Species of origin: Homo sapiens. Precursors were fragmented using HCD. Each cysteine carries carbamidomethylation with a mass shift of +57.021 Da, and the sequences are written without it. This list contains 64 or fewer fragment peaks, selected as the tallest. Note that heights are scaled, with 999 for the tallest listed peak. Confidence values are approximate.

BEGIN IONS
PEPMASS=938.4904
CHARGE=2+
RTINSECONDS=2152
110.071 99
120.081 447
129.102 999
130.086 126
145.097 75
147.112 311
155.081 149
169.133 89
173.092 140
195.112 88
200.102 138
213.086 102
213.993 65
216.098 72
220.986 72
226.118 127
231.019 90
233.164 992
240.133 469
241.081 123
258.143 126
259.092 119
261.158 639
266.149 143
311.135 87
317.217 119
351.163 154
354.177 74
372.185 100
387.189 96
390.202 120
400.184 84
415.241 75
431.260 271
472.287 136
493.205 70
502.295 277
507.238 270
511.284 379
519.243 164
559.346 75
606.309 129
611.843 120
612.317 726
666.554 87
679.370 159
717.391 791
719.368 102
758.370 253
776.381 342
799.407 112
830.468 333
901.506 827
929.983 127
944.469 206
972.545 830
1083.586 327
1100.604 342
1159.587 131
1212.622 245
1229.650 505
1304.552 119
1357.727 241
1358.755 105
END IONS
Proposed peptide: FLEEKEQAALSQANGIK
Confidence in the match: confident
Next best: n/a
Chemical formula: C82H134N22O28
Intensity explained: 73%
Bond coverage: 13 of 16
Observed mass: 1874.966 Da
Order taken from the database: F1-L2, S11-Q12, G15-I16
What each peak is:
mz,ion
120.08,immonium F
129.10,y1-H2O
130.09,y1-NH3
147.11,y1
200.10,QA internal
216.10,SQ internal
233.16,a2
240.13,EK-H2O internal
241.08,EE-H2O internal
258.14,EK internal
259.09,EE internal
261.16,b2
317.22,y3
372.19,b3-H2O
387.19,EEK internal
390.20,b3
400.18,EQAA internal
431.26,y4
502.30,y5
519.24,b4
679.37,y13(2+)
717.39,y7
758.37,b6-H2O
776.38,b6
799.41,y15-H2O(2+)
830.47,y8
901.51,y9
929.98,precursor-NH3(2+)
972.55,y10
1083.59,y11-NH3
1100.60,y11
1159.59,b10
1212.62,y12-NH3
1229.65,y12
1357.73,y13